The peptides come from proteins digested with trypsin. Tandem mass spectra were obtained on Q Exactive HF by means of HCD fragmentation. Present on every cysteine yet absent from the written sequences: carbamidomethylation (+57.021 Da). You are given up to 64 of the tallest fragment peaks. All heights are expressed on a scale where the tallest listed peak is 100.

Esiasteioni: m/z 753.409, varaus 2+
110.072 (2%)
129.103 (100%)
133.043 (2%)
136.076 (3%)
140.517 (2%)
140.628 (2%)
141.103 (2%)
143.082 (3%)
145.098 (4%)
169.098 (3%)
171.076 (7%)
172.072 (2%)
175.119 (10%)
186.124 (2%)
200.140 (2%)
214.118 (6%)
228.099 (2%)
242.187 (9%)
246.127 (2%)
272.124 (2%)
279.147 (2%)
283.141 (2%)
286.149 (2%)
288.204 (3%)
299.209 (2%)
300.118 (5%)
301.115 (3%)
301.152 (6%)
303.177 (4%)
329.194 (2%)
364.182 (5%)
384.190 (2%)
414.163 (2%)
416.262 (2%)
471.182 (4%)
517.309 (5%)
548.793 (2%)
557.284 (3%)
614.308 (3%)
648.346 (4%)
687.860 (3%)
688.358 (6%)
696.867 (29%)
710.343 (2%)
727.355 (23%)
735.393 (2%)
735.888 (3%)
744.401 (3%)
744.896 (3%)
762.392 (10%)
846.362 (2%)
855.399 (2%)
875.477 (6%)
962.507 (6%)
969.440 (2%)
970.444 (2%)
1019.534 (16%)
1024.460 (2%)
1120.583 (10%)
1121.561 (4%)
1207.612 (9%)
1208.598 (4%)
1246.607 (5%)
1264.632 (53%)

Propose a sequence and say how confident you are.
IKGSTGSLNMTLQR
Confidence in the match: firm
Other candidates: none

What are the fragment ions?
175.119 is y1; 186.124 is KG internal; 242.187 is b2; 286.149 is y2-NH3; 299.209 is b3; 303.177 is y2; 416.262 is y3; 517.309 is y4; 614.308 is b7-NH3; 648.346 is y5; 687.860 is y13-H2O^2; 688.358 is y13-NH3^2; 696.867 is y13^2; 744.401 is parent-H2O^2; 744.896 is parent-NH3^2; 762.392 is y6; 875.477 is y7; 962.507 is y8; 1019.534 is y9; 1120.583 is y10; 1207.612 is y11; 1246.607 is y12-H2O; 1264.632 is y12

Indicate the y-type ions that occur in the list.
y1, y2, y3, y4, y5, y6, y7, y8, y9, y10, y11, y12 and y13.

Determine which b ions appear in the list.
b2 and b3.